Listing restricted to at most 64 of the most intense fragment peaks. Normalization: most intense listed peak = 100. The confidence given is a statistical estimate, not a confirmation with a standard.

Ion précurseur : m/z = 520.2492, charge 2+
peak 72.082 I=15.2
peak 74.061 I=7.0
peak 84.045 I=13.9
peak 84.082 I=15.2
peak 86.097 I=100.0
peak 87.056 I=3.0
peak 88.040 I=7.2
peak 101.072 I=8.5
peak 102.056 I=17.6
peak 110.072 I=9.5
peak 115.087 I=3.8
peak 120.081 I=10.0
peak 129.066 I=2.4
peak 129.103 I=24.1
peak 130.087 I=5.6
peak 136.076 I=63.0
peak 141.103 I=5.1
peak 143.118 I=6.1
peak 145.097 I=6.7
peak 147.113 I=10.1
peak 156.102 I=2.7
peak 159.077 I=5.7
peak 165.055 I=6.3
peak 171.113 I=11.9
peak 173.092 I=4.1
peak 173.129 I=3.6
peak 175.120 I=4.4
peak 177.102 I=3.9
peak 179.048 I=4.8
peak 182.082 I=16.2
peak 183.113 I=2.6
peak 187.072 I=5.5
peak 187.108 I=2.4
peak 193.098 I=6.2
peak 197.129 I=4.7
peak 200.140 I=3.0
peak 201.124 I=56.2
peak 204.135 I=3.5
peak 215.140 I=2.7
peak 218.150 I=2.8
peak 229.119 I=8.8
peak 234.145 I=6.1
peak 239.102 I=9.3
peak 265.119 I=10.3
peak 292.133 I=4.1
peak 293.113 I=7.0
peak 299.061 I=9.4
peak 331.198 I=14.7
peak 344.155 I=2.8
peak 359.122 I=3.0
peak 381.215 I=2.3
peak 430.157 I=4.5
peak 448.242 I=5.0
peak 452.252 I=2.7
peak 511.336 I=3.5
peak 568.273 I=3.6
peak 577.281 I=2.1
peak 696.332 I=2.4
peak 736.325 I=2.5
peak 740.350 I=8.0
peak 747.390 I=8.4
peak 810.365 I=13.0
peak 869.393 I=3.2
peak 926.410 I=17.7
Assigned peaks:
ion	m/z
y1 +K	147.11
y2 +S	234.15
y4 +DV	448.24
y5 +E	577.28
y6 +Y	740.35
y7 +E	869.39
y8 +G	926.41
b2 +LG	171.11
y1-H2O	129.10
y1-NH3	130.09
a2	143.12
imm. V	72.08
imm. E-H2O	84.05
imm. K-NH3	84.08
imm. L/I	86.10
imm. D	88.04
imm. E	102.06
imm. Y	136.08
Sequence: LGEYEDVSK
How sure: very strong, 99%
Formula: C45H70N10O18 | Calculated monoisotopic mass: 1038.4870 Da | Share of listed intensity explained: 52% | Bonds covered: 7 of 8 | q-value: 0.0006 | Source protein: Tubulin-folding cofactor B (Tbcb, Q9D1E6) | Taxon: Mus musculus | Neutral mass: 1038.484 Da

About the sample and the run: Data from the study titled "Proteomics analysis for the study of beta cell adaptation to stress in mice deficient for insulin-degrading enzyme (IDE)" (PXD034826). The analysed material came from Mus musculus. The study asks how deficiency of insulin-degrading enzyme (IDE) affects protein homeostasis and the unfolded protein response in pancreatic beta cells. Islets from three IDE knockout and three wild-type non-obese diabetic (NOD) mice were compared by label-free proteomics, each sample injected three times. Conditions of this sample: strain: NOD; material: pancreatic islets. Proteolytic enzyme: trypsin. The mass spectrometer used for acquisition was timsTOF. Multiply charged fragments may be listed at their singly charged m/z, since the data were charge-deconvoluted.